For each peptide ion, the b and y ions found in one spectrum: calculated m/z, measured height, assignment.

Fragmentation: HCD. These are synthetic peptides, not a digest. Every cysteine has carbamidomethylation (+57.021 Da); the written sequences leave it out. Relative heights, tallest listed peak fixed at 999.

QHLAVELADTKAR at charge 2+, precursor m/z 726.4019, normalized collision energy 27
266.125 -> 480 [b2+]
379.209 -> 357 [b3+]
450.246 -> 202 [b4+]
475.299 -> 249 [y4+]
549.314 -> 122 [b5+]
590.326 -> 83 [y5+]
593.843 -> 102 [y11++]
662.373 -> 290 [y12++]
774.447 -> 306 [y7+]
903.489 -> 856 [y8+]
1002.558 -> 626 [y9+]
1073.595 -> 999 [y10+]
1186.679 -> 853 [y11+]

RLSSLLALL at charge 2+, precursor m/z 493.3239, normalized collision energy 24
132.102 -> 98 [y1+]
245.186 -> 256 [y2+]
316.223 -> 33 [y3+]
335.716 -> 61 [b6++]
371.235 -> 292 [b7++]
427.777 -> 114 [b8++]
429.307 -> 5 [y4+]
557.341 -> 40 [b5+]
670.425 -> 198 [b6+]
741.462 -> 999 [b7+]
854.546 -> 259 [b8+]

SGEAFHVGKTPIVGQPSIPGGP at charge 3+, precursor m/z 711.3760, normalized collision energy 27
116.071 -> 135 [y1+]
145.061 -> 2 [b2+]
173.092 -> 193 [y2+]
230.114 -> 74 [y3+]
274.103 -> 9 [b3+]
327.166 -> 999 [y4+]
345.140 -> 10 [b4+]
440.250 -> 12 [y5+]
492.209 -> 8 [b5+]
556.280 -> 2 [b11++]
612.822 -> 5 [b12++]
624.335 -> 12 [y7+]
629.268 -> 30 [b6+]
662.356 -> 16 [b13++]
690.867 -> 4 [b14++]
728.336 -> 48 [b7+]
752.394 -> 7 [y8+]
754.896 -> 120 [b15++]
785.358 -> 10 [b8+]
803.423 -> 15 [b16++]
809.415 -> 2 [y9+]
846.939 -> 84 [b17++]
894.494 -> 158 [y18++]
903.481 -> 174 [b18++]
913.453 -> 9 [b9+]
980.518 -> 13 [b20++]
1009.029 -> 21 [b21++]
1014.500 -> 9 [b10+]
1224.637 -> 12 [b12+]
1323.706 -> 17 [b13+]
1380.727 -> 5 [b14+]
1508.786 -> 23 [b15+]

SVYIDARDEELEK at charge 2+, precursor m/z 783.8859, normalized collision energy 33
147.113 -> 683 [y1+]
187.108 -> 587 [b2+]
276.155 -> 397 [y2+]
350.171 -> 514 [b3+]
389.239 -> 275 [y3+]
463.255 -> 34 [b4+]
495.249 -> 313 [y8++]
518.282 -> 115 [y4+]
609.304 -> 124 [y10++]
647.325 -> 121 [y5+]
690.836 -> 798 [y11++]
740.370 -> 96 [y12++]
762.352 -> 44 [y6+]
805.420 -> 41 [b7+]
918.453 -> 40 [y7+]
920.447 -> 201 [b8+]
989.490 -> 519 [y8+]
1049.490 -> 245 [b9+]
1104.517 -> 646 [y9+]
1178.532 -> 999 [b10+]
1217.601 -> 418 [y10+]
1291.616 -> 519 [b11+]
1380.664 -> 458 [y11+]
1420.659 -> 518 [b12+]

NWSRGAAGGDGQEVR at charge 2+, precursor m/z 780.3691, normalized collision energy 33
175.119 -> 325 [y1+]
274.187 -> 692 [y2+]
301.130 -> 162 [b2+]
544.263 -> 168 [b4+]
579.258 -> 50 [b12++]
588.310 -> 999 [y5+]
601.284 -> 44 [b5+]
630.308 -> 59 [y13++]
643.779 -> 45 [b13++]
703.337 -> 49 [y6+]
743.358 -> 47 [b7+]
760.358 -> 49 [y7+]
800.380 -> 75 [b8+]
817.380 -> 174 [y8+]
857.401 -> 56 [b9+]
888.417 -> 159 [y9+]
959.454 -> 47 [y10+]
972.428 -> 867 [b10+]
1016.476 -> 393 [y11+]
1029.450 -> 87 [b11+]
1157.508 -> 60 [b12+]
1286.551 -> 401 [b13+]
1385.619 -> 118 [b14+]

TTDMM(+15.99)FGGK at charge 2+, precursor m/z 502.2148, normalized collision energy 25
147.113 -> 93 [y1+]
203.103 -> 385 [b2+]
204.134 -> 30 [y2+]
261.156 -> 64 [y3+]
318.130 -> 64 [b3+]
343.654 -> 8 [y6++]
401.167 -> 20 [y7++]
408.224 -> 82 [y4+]
449.170 -> 10 [b4+]
451.691 -> 146 [y8++]
555.260 -> 87 [y5+]
596.205 -> 8 [b5+]
686.300 -> 204 [y6+]
801.327 -> 999 [y7+]
902.375 -> 141 [y8+]

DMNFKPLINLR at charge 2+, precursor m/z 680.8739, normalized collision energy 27
175.119 -> 27 [y1+]
247.075 -> 74 [b2+]
288.203 -> 11 [y2+]
361.118 -> 264 [b3+]
363.237 -> 9 [y6++]
402.246 -> 27 [y3+]
427.285 -> 42 [y7++]
500.819 -> 17 [y8++]
508.186 -> 120 [b4+]
515.330 -> 21 [y4+]
557.840 -> 140 [y9++]
623.360 -> 204 [y10++]
628.414 -> 13 [y5+]
636.281 -> 12 [b5+]
725.467 -> 999 [y6+]
733.334 -> 7 [b6+]
846.418 -> 6 [b7+]
853.562 -> 173 [y7+]
959.502 -> 10 [b8+]
1000.630 -> 81 [y8+]
1073.545 -> 8 [b9+]
1114.673 -> 36 [y9+]
1186.629 -> 9 [b10+]

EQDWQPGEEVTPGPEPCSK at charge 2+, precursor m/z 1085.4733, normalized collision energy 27
258.108 -> 35 [b2+]
373.135 -> 31 [b3+]
491.228 -> 170 [y4+]
559.215 -> 54 [b4+]
687.273 -> 100 [b5+]
742.340 -> 56 [y14++]
871.398 -> 541 [y8+]
972.445 -> 271 [y9+]
1200.557 -> 52 [y11+]
1483.673 -> 999 [y14+]

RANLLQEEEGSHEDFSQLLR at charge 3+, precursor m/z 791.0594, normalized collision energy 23
175.119 -> 262 [y1+]
568.357 -> 249 [b5+]
572.791 -> 818 [y9++]
644.818 -> 651 [y11++]
682.831 -> 999 [b12++]
709.339 -> 311 [y12++]
747.353 -> 939 [b13++]
773.860 -> 274 [y13++]
804.866 -> 826 [b14++]
878.473 -> 757 [y7+]
954.500 -> 278 [b8+]
1007.516 -> 636 [y8+]
1099.030 -> 593 [b19++]
1144.575 -> 237 [y9+]

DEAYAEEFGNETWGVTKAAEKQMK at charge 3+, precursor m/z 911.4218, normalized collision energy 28
136.075 -> 135 [immonium Y]
147.113 -> 31 [y1+]
245.077 -> 726 [b2+]
278.153 -> 42 [y2+]
316.114 -> 994 [b3+]
406.212 -> 39 [y3+]
479.177 -> 208 [b4+]
534.307 -> 77 [y4+]
550.214 -> 141 [b5+]
595.832 -> 48 [y11++]
679.257 -> 67 [b6+]
688.871 -> 58 [y12++]
734.387 -> 55 [y6+]
739.395 -> 96 [y13++]
803.917 -> 71 [y14++]
805.424 -> 102 [y7+]
808.300 -> 48 [b7+]
860.938 -> 115 [y15++]
889.449 -> 751 [y16++]
955.368 -> 39 [b8+]
962.983 -> 665 [y17++]
1027.504 -> 602 [y18++]
1034.566 -> 118 [y9+]
1092.026 -> 699 [y19++]
1127.544 -> 999 [y20++]
1133.635 -> 34 [y10+]
1190.656 -> 61 [y11+]
1209.076 -> 213 [y21++]
1244.594 -> 93 [y22++]

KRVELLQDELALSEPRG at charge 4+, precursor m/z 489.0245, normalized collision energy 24
165.100 -> 11 [y3++]
232.140 -> 5 [y2+]
273.138 -> 75 [y5++]
329.193 -> 402 [y3+]
329.680 -> 157 [y6++]
365.198 -> 31 [y7++]
370.245 -> 7 [b6++]
371.208 -> 21 [b9+++]
408.903 -> 17 [b10+++]
421.740 -> 10 [y8++]
432.582 -> 29 [b11+++]
434.274 -> 33 [b7++]
458.236 -> 145 [y4+]
491.788 -> 141 [b8++]
499.287 -> 41 [b13+++]
513.314 -> 10 [b4+]
545.268 -> 868 [y5+]
556.309 -> 582 [b9++]
612.851 -> 563 [b10++]
648.370 -> 999 [b11++]
658.352 -> 278 [y6+]
704.912 -> 139 [b12++]
729.389 -> 116 [y7+]
748.428 -> 20 [b13++]
842.473 -> 7 [y8+]
867.541 -> 9 [b7+]
1111.611 -> 9 [b9+]

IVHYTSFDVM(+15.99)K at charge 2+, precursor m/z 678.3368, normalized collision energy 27
147.113 -> 49 [y1+]
213.160 -> 35 [b2+]
294.148 -> 98 [y2+]
350.219 -> 353 [b3+]
393.217 -> 92 [y3+]
482.232 -> 15 [b8++]
508.244 -> 20 [y4+]
513.282 -> 80 [b4+]
531.766 -> 21 [b9++]
572.261 -> 999 [y9++]
605.284 -> 5 [b10++]
614.330 -> 34 [b5+]
621.795 -> 105 [y10++]
655.312 -> 23 [y5+]
701.362 -> 14 [b6+]
742.344 -> 61 [y6+]
843.392 -> 193 [y7+]
848.430 -> 9 [b7+]
963.457 -> 84 [b8+]
1006.455 -> 257 [y8+]
1062.526 -> 42 [b9+]
1143.514 -> 78 [y9+]
1209.561 -> 20 [b10+]

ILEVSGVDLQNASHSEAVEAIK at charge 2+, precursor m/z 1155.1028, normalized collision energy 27
227.175 -> 323 [b2+]
331.234 -> 483 [y3+]
356.218 -> 846 [b3+]
455.286 -> 292 [b4+]
460.277 -> 608 [y4+]
542.318 -> 183 [b5+]
599.340 -> 464 [b6+]
630.382 -> 293 [y6+]
698.408 -> 350 [b7+]
759.425 -> 461 [y7+]
806.402 -> 255 [y15++]
813.435 -> 618 [b8+]
846.457 -> 659 [y8+]
855.936 -> 197 [y16++]
875.934 -> 223 [b17++]
884.447 -> 712 [y17++]
927.963 -> 859 [y18++]
977.497 -> 999 [y19++]
983.516 -> 505 [y9+]
989.989 -> 273 [b19++]
1025.508 -> 972 [b20++]
1042.019 -> 693 [y20++]
1070.548 -> 509 [y10+]
1098.561 -> 545 [y21++]
1141.585 -> 456 [y11+]
1255.628 -> 812 [y12+]
1383.686 -> 653 [y13+]
1496.770 -> 792 [y14+]
1611.797 -> 998 [y15+]
1767.887 -> 508 [y17+]
1849.929 -> 263 [b18+]
1854.919 -> 430 [y18+]